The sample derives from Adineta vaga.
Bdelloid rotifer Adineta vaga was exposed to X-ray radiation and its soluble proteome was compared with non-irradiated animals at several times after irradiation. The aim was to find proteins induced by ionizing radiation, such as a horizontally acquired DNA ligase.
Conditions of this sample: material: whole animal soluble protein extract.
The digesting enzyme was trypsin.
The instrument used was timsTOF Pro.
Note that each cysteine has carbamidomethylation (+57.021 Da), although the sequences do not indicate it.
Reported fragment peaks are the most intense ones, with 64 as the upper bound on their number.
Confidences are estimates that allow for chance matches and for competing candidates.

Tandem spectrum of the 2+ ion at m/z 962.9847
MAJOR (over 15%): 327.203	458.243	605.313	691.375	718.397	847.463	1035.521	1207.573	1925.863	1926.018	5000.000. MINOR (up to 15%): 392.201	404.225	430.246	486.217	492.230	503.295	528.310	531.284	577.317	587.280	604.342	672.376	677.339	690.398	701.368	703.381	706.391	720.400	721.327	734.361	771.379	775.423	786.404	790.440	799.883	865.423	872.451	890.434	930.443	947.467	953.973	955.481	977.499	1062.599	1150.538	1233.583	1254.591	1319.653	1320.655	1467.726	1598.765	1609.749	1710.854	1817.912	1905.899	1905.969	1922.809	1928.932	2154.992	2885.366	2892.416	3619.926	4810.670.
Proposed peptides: {"NVIMFLGDGMGVSTVTAGR": "confident, 99%"}
Mods: none; Formula: C82H137N23O26S2; Calculated monoisotopic mass: 1923.9547 Da; Error: +0.1 ppm; Share of listed intensity explained: 46%; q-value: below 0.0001; Stretches of unproven order: N1-I3, T16-R19
Assigned peaks:
ion	m/z
y(4)	404.225
y(5) +V	503.295
y(6) +T	604.342
y(7) +S	691.375
y(8) +V	790.440
y(9) +G	847.463
y(11) +GM	1035.521
y(12) +D	1150.538
y(13) +G	1207.573
y(14) +L	1320.655
y(15) +F	1467.726
y(15)²⁺	734.361
y(16) +M	1598.765
y(16)²⁺	799.883
b(3) +NVI	327.203
b(4) +M	458.243
b(5) +F	605.313
b(6) +L	718.397
b(7) +G	775.423
b(8) +D	890.434
b(9) +G	947.467
b(6)-NH3	701.368
b(9)-NH3	930.443
a(4)	430.246
a(5)	577.317
a(6)	690.398
parent-H2O²⁺	953.973
int. IMF	392.201